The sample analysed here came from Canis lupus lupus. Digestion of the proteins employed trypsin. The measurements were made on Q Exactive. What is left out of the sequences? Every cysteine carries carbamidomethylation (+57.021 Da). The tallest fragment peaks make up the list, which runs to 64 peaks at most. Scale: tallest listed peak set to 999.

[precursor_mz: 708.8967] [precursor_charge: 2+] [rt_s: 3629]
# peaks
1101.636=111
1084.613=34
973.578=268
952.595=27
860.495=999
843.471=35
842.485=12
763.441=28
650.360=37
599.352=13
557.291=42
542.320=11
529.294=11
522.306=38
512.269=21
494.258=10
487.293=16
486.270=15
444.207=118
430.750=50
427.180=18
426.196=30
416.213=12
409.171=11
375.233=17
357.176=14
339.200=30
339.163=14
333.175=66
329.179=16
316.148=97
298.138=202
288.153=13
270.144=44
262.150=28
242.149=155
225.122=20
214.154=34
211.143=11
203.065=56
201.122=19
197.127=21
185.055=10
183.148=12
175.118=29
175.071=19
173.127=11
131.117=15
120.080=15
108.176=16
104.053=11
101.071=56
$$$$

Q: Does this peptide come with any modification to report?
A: No.

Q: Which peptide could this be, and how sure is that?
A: DSLQLPLQFLSR
Reliability: 99%
Other possibilities: none

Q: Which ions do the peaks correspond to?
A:
175.118 → y1
262.150 → y2
375.233 → y3
522.306 → y4
650.360 → y5
763.441 → y6
860.495 → y7
430.750 → y7^2
973.578 → y8
487.293 → y8^2
1101.636 → y9
203.065 → b2
316.148 → b3
444.207 → b4
557.291 → b5
842.485 → y7-H2O
843.471 → y7-NH3
1084.613 → y9-NH3
542.320 → y9-H2O^2
599.352 → y10-NH3^2
185.055 → b2-H2O
298.138 → b3-H2O
426.196 → b4-H2O
427.180 → b4-NH3
175.071 → a2
288.153 → a3
416.213 → a4
529.294 → a5
173.127 → int SL-CO
183.148 → int LP-CO
201.122 → int SL
211.143 → int LP
214.154 → int LQ-CO
242.149 → int LQ
329.179 → int SLQ
339.200 → int QLP
486.270 → int PLQF
101.071 → imm(Q)
120.080 → imm(F)

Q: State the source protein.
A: NPC intracellular cholesterol transporter 1 (ANKRD29, A0A8C0P8N8), residues 290 to 301; it is shared, with other genes numbering 1.

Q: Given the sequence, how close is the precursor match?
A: The calculated m/z equals 708.8959; accordingly, the error equals +1.1 ppm.

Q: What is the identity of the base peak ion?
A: Peak at m/z 860.495, assigned y7: the last 7 residues (PLQFLSR), charge 1+.